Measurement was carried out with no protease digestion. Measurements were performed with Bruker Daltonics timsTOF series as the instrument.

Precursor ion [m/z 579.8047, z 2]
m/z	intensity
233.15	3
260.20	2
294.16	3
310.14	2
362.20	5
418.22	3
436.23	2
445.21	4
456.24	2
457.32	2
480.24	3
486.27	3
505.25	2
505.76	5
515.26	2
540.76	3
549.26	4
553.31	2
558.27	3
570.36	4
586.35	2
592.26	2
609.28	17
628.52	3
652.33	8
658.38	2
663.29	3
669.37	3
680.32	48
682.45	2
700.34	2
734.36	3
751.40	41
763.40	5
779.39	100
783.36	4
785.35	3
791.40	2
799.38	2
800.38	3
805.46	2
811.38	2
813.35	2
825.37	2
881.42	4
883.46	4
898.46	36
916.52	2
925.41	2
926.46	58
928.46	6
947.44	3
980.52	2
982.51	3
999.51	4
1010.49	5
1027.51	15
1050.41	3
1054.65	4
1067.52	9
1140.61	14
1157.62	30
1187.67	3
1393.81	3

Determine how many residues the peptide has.
Its length is 9 residues.

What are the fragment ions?
233.15,y2
294.16,b2
362.20,y3-H2O
480.24,b3
505.25,b8-H2O²⁺
592.26,b4-NH3
609.28,b4
652.33,a5
663.29,b5-NH3
680.32,b5
751.40,a6
779.39,b6
898.46,a7
926.46,b7
999.51,a8
1010.49,b8-NH3
1027.51,b8

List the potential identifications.
RHWEAVFTL [firm]